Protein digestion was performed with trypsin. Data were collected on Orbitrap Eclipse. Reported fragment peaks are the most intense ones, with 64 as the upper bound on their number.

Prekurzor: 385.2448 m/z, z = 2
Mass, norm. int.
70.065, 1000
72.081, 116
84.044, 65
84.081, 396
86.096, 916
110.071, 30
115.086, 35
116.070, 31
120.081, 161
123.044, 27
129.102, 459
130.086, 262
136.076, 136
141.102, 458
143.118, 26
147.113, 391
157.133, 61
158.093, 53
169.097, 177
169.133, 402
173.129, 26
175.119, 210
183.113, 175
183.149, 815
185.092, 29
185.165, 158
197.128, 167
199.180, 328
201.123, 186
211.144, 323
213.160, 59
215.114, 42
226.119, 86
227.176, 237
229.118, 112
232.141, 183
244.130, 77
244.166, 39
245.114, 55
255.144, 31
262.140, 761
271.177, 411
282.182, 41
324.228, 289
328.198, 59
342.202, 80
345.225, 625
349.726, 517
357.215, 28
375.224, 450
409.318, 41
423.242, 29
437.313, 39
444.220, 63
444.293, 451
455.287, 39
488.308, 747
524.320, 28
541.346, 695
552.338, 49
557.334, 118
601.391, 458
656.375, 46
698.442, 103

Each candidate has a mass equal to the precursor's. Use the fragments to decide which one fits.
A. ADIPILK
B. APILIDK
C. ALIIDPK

B.

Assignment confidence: 99%
Peaks accounted for: 147.113 is y1, 262.140 is y2, 375.224 is y3, 488.308 is y4, 601.391 is y5, 698.442 is y6, 349.726 is y6²⁺, 169.097 is b2, 282.182 is b3, 129.102 is y1-H2O, 130.086 is y1-NH3, 244.130 is y2-H2O, 245.114 is y2-NH3, 357.215 is y3-H2O, 141.102 is a2, 183.149 is internal-PI-CO, 199.180 is internal-IL-CO, 201.123 is internal-ID-CO, 211.144 is internal-PI, 227.176 is internal-IL, 229.118 is internal-ID, 324.228 is internal-PIL, 342.202 is internal-LID, 437.313 is internal-PILI, 455.287 is internal-ILID, 552.338 is internal-PILID, 70.065 is imm P, 84.081 is imm K-NH3, 86.096 is imm L/I